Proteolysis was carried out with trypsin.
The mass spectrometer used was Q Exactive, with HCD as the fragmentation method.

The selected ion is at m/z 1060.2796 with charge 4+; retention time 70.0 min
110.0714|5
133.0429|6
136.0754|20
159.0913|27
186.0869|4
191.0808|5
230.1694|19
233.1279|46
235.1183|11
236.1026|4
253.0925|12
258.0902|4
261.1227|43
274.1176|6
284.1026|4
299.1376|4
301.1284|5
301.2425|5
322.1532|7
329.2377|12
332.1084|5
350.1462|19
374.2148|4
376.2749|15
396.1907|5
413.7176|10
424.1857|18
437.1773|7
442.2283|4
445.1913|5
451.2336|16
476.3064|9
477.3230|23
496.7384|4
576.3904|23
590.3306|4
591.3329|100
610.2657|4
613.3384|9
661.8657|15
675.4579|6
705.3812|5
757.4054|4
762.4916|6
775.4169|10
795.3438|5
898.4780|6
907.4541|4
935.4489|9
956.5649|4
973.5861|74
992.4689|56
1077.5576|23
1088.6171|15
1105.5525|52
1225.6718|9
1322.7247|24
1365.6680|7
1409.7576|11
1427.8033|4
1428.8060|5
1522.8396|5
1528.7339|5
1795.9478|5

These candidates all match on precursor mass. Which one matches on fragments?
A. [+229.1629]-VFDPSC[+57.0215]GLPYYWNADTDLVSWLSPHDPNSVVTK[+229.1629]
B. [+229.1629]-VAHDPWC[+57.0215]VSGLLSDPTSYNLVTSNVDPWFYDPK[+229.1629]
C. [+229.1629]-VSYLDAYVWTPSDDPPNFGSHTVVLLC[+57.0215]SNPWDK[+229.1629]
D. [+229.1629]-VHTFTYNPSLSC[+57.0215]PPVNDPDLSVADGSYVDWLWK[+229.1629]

Selected: A, [+229.1629]-VFDPSC[+57.0215]GLPYYWNADTDLVSWLSPHDPNSVVTK[+229.1629].

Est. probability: 0.99
Assignments: 591.33 [b3] | 973.59 [y7] | 992.47 [b7] | 1105.55 [b8] | 233.13 [internal PY-CO] | 261.12 [internal PY] | 159.09 [Imm-W] | 1322.72 [y10] | 576.39 [y3] | 477.32 [y2] | 1077.56 [a8] | 136.08 [Imm-Y] | 350.15 [internal YW] | 230.17 [intact tag] | 424.19 [internal PYY] | 661.87 [y10^2] | 1088.62 [y8] | 376.27 [y1] | 253.09 [internal HD] | 329.24 [b1] | 235.12 [internal PH] | 1409.76 [y11] | 775.42 [b5] | 613.34 [y9^2] | 1225.67 [y9] | 935.45 [b6] | 476.31 [b2] | 322.15 [internal SPH] | 1365.67 [b10] | 437.18 [internal SPHD] | 274.12 [internal SW] | 762.49 [y5] | 898.48 [y14^2] | 675.46 [y4] | 133.04 [Imm-C(cam)] | 110.07 [Imm-H] | 1528.73 [b11] | 301.24 [a1] | 301.13 [internal WN] | 1522.84 [y12] | 705.38 [y11^2] | 1795.95 [y14] | 332.11 [internal DTD] | 795.34 [internal PYYWNA] | 445.19 [internal DTDL] | 610.27 [internal PYYW] | 186.09 [internal NA] | 907.45 [a6] | 757.41 [b5-H2O] | 956.56 [y7-NH3]